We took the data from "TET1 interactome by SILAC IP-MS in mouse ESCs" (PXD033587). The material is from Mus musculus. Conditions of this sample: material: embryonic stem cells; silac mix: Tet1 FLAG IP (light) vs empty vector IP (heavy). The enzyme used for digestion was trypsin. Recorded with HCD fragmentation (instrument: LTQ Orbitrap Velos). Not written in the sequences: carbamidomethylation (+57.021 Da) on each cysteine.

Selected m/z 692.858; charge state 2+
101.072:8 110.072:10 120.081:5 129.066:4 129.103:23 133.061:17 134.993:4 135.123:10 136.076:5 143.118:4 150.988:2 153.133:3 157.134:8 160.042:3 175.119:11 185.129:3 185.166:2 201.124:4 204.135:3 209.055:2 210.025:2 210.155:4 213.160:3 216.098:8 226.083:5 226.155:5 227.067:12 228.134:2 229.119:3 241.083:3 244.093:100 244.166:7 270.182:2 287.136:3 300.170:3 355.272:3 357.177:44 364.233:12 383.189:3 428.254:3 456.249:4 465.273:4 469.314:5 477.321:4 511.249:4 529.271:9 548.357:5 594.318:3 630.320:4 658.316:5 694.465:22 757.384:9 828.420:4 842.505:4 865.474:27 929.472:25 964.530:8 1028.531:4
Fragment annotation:
153.133	y1 +K(+6.02)
300.170	y2 +M(+15.99)
529.271	y4 +TQ
658.316	y5 +E
757.384	y6 +V
828.420	y7 +A
929.472	y8 +T
1028.531	y9 +V
244.093	b2 +DQ
357.177	b3 +L
456.249	b4 +V
135.123	y1-H2O
465.273	y4-CH4SO
594.318	y5-CH4SO
865.474	y8-CH4SO
226.083	b2-H2O
227.067	b2-NH3
216.098	a2
185.166	int LV-CO
201.124	int VT
213.160	int LV
229.119	int VE
101.072	Imm-Q
Peptide call: DQLVTAVETQM(+15.99)K(+6.02) (high, 99%)
Modified residues: oxidation on M11 and a heavy SILAC label on K12
Matched intensity: 59%
Protein match: Kinesin-like protein KIF20B (Kif20b, Q80WE4)
Location: 1477-1488